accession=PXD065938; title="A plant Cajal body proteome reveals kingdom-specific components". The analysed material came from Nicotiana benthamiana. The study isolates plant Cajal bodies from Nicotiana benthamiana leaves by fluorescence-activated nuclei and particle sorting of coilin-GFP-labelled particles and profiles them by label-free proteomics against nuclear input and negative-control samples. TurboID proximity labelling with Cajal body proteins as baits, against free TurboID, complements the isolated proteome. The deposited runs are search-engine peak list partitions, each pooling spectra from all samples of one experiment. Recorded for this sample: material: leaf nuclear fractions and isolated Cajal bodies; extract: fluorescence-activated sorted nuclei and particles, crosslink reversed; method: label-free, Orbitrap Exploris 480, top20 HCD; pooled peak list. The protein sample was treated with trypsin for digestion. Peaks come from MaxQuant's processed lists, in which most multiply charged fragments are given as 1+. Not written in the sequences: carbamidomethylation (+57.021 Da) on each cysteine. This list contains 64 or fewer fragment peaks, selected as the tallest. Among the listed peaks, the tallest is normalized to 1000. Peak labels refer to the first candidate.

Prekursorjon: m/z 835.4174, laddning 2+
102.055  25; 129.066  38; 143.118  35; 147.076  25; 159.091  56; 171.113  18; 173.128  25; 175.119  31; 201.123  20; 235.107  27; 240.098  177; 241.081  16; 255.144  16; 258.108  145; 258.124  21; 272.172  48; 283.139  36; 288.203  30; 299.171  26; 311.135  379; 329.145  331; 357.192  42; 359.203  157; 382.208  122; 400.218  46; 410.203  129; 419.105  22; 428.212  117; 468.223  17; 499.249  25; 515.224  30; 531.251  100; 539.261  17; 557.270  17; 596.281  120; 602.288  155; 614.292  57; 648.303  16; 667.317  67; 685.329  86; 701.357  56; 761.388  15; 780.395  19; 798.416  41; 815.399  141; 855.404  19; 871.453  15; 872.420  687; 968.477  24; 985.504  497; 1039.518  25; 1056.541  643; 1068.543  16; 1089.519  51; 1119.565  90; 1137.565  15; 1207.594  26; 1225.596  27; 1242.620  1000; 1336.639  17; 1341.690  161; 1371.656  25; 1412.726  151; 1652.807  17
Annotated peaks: 175.119 [y1], 272.172 [y2], 359.203 [y3], 531.251 [y5], 602.288 [y6], 701.357 [y7], 815.399 [y8], 872.420 [y9], 985.504 [y10], 1056.541 [y11], 1242.620 [y12], 1341.690 [y13], 1412.726 [y14], 258.108 [b2], 329.145 [b3], 428.212 [b4], 614.292 [b5], 685.329 [b6], 798.416 [b7], 1068.543 [b10], 255.144 [y2-NH3], 968.477 [y10-NH3], 1039.518 [y11-NH3], 1225.596 [y12-NH3], 240.098 [b2-H2O], 241.081 [b2-NH3], 311.135 [b3-H2O], 410.203 [b4-H2O], 596.281 [b5-H2O], 667.317 [b6-H2O], 780.395 [b7-H2O], 102.055 [a1], 400.218 [a4], 129.066 [internal-AG], 143.118 [internal-AV-CO], 171.113 [internal-AV], 258.124 [internal-WA], 299.171 [internal-QAV], 357.192 [internal-AVW], 159.091 [immonium W]
Best hit: EQAVWALGNVAGDSPR (prob. 0.99)
Modifications: none
Precursor mass error: -1.0 ppm
Intensity explained: 89%
Bonds covered: 13 of 15
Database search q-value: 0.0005
Order taken from the database: E1-Q2, G12-D13